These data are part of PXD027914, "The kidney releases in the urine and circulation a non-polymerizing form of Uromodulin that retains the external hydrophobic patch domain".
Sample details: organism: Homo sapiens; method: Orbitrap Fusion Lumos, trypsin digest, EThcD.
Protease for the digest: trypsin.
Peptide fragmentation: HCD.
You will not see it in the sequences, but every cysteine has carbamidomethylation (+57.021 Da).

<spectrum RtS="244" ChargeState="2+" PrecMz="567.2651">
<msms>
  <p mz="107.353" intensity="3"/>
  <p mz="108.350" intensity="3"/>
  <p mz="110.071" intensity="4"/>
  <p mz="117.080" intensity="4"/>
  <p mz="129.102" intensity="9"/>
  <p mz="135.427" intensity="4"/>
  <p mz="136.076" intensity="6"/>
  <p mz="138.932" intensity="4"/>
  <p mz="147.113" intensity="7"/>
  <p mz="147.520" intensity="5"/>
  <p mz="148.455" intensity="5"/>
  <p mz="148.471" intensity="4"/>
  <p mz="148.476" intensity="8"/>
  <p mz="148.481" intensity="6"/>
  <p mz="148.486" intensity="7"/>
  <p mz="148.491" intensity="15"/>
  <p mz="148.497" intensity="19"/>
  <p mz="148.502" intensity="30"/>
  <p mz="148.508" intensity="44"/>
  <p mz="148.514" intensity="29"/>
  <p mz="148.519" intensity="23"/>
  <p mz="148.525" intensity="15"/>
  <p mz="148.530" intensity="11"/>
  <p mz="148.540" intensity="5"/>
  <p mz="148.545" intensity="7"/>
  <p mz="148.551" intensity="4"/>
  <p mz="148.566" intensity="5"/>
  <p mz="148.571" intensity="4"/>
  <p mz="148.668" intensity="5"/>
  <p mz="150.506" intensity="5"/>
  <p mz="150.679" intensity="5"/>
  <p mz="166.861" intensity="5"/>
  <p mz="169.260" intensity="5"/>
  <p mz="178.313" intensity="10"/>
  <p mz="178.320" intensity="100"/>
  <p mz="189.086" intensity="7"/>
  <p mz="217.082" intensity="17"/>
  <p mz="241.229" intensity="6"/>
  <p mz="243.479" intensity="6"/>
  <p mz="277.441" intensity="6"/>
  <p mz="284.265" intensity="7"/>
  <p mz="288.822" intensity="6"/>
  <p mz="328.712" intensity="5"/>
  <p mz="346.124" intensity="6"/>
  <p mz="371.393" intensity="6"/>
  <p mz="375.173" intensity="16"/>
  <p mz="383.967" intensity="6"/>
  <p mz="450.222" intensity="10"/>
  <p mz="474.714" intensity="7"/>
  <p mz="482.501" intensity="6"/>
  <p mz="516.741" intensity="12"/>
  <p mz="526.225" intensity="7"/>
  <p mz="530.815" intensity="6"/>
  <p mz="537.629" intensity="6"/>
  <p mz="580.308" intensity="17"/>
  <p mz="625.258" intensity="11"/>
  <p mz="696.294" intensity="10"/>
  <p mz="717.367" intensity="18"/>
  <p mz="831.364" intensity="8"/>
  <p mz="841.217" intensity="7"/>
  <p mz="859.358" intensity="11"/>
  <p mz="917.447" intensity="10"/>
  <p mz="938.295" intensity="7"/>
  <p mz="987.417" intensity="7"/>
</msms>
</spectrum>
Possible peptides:
#1 TDEAHAAYQK (confidence 99%)
Modifications: none
Calculated mass: 1132.5149 Da
Matched intensity: 25%
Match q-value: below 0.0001
Identified fragments:
ion	m/z
Imm-H	110.071
y1-H2O	129.102
Imm-Y	136.076
y1	147.113
a2	189.086
b2	217.082
b3	346.124
y8-H2O++	450.222
y9++	516.741
y5	580.308
b6	625.258
b7	696.294
y6	717.367
a8	831.364
b8	859.358
y8	917.447
b9	987.417